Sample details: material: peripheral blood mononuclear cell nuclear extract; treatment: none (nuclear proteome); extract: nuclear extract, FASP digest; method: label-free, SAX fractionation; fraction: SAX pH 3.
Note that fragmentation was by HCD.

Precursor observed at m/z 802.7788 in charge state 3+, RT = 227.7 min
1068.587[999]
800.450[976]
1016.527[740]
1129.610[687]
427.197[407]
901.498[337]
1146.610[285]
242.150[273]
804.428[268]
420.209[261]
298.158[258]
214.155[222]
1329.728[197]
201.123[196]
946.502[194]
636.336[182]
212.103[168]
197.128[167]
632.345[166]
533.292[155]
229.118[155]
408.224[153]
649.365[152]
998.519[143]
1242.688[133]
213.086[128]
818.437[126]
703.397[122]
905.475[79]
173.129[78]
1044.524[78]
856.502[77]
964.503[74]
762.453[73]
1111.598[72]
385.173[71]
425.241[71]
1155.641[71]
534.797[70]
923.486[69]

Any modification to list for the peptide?
Negative.

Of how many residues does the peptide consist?
Number of residues: 23.

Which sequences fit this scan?
QLPNPVLDSISIIDTPGILSGEK - firm

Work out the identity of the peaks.
- 173.129: internal-SI-CO
- 197.128: internal-PV
- 201.123: internal-SI
- 212.103: internal-PN
- 214.155: a2
- 229.118: internal-LD
- 242.150: b2
- 408.224: internal-PNPV
- 420.209: y4
- 425.241: internal-PVLD
- 533.292: y5
- 632.345: b6-NH3
- 636.336: internal-PNPVLD
- 649.365: b6
- 703.397: y7
- 762.453: b7
- 800.450: y8
- 901.498: y9
- 946.502: b9-H2O
- 964.503: b9
- 998.519: y10-H2O
- 1016.527: y10
- 1111.598: y11-H2O
- 1129.610: y11
- 1146.610: b11-H2O
- 1242.688: y12
- 1329.728: y13

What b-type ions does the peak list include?
b2, b6, b7 and b9.

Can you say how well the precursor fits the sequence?
Using the theoretical m/z of 802.7757, one obtains an error of +3.8 ppm.

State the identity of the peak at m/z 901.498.
The peak at m/z 901.498 is y9: the last 9 residues (TPGILSGEK), charge 1+.